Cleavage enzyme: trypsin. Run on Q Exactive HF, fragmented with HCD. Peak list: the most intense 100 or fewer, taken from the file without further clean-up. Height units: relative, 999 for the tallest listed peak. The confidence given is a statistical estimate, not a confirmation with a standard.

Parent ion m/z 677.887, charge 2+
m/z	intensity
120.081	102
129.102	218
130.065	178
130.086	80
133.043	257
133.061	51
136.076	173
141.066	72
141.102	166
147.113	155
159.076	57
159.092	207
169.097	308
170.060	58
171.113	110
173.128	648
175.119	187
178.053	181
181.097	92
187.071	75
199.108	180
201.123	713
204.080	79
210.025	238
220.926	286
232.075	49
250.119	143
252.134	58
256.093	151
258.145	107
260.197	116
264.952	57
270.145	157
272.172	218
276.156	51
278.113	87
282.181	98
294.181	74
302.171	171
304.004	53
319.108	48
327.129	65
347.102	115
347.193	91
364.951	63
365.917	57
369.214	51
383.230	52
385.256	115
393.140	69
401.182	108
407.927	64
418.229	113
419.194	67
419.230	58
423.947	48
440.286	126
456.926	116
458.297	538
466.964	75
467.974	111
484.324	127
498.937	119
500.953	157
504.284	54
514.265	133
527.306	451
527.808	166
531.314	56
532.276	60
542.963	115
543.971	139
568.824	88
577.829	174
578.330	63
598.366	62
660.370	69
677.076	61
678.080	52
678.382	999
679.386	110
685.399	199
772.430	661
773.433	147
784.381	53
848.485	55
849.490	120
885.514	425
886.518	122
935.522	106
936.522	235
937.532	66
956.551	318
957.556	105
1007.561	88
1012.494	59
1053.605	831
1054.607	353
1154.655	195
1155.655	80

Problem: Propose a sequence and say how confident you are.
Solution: {"TVTPALSSNVLPR": "high"}

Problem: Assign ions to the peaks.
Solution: [(173.128, "a2"), (175.119, "y1"), (201.123, "b2"), (252.134, "int. TPA-H2O"), (270.145, "int. TPA"), (272.172, "y2"), (282.181, "int. PAL"), (302.171, "b3"), (369.214, "int. VTPA"), (383.230, "int. TPAL"), (385.256, "y3"), (484.324, "y4"), (527.306, "y10++"), (527.808, "y10++ 13C"), (568.824, "y11-H2O++"), (577.829, "y11++"), (578.330, "y11++ 13C"), (598.366, "y5"), (685.399, "y6"), (772.430, "y7"), (773.433, "y7 13C"), (885.514, "y8"), (886.518, "y8 13C"), (956.551, "y9"), (957.556, "y9 13C"), (1053.605, "y10"), (1054.607, "y10 13C"), (1154.655, "y11"), (1155.655, "y11 13C")]

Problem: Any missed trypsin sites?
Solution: No, none.

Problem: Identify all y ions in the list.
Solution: y1, y2, y3, y4, y5, y6, y7, y8, y9, y10 and y11.

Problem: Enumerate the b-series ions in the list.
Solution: b2 and b3.